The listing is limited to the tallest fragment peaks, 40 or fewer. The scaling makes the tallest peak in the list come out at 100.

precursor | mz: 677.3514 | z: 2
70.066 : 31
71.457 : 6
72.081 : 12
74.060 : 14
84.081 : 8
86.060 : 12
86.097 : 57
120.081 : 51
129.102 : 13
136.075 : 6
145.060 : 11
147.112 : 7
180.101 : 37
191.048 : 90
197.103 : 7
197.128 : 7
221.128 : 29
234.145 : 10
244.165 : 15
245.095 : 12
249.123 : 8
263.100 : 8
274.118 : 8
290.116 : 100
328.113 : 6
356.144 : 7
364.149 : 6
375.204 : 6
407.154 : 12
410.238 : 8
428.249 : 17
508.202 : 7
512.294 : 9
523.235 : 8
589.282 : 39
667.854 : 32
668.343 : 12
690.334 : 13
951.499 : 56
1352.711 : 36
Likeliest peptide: none found
Observed mass: 1352.688 Da

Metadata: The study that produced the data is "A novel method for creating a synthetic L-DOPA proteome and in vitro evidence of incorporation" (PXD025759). Organism of origin: Homo sapiens. Digest: trypsin. Acquisition was done on Q Exactive.